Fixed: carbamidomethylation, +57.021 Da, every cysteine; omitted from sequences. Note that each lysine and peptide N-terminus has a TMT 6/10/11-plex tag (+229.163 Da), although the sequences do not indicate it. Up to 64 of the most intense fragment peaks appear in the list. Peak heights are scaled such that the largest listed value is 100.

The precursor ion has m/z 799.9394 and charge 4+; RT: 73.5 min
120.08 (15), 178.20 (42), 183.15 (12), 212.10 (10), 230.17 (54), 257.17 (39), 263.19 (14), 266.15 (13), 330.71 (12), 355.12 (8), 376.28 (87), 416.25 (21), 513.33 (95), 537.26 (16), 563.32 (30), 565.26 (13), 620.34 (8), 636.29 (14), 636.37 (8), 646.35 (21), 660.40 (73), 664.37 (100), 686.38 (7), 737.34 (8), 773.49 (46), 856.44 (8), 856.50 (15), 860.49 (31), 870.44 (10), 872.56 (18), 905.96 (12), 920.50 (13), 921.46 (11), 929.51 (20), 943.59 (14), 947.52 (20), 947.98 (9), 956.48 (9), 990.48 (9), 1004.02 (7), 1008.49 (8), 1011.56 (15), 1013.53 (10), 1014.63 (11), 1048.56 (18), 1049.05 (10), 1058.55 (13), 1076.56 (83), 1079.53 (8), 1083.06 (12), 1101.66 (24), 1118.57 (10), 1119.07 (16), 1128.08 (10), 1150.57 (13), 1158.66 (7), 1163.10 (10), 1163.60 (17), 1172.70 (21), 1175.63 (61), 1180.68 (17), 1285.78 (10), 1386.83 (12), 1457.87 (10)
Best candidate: WFTPVSEVPLCGHATLASAAVLFHK (99%)
Mods: only the fixed ones; Calculated mass: 3195.7309 Da; Error: -0.7 ppm; Explained intensity: 79%; Bonds covered: 19 of 24; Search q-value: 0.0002; Species: Mus musculus; Precursor neutral mass: 3195.728 Da; Order taken from the database: P4-V5, P9-H13
Fragment ions: F immonium (120.08), intact tag (230.17), y2(2+) (257.17), y3(2+) (330.71), internal CGH (355.12), y1 (376.28), b1 (416.25), y2 (513.33), b2 (563.32), internal PLCGH (565.26), internal PLCGHA (636.29), a3 (636.37), b3-H2O (646.35), y3 (660.40), b3 (664.37), y4 (773.49), b5 (860.49), b13(2+) (870.44), y5 (872.56), b14(2+) (905.96), b6-H2O (929.51), y6 (943.59), b6 (947.52), b15(2+) (956.48), b16-H2O(2+) (1004.02), y17(2+) (1011.56), y7 (1014.63), b7-H2O (1058.55), b7 (1076.56), b18-H2O(2+) (1083.06), y8 (1101.66), b19-H2O(2+) (1118.57), b19-H2O(2+) 13C (1119.07), b20(2+) (1163.10), b20(2+) 13C (1163.60), y9 (1172.70), b8 (1175.63), y10 (1285.78), y11 (1386.83), y12 (1457.87)

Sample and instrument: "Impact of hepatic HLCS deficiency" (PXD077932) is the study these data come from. This sample is of Mus musculus origin. The sample: run type: fraction series; material: liver; genotype: Hlcs floxed; time: 24 h fasted; tmt mix: eGFP-injected control and iCre-injected Hlcs liver knockout; fraction: 24. The proteins were cleaved with trypsin. The measurements used Orbitrap Fusion Lumos as the mass spectrometer and HCD for fragmentation.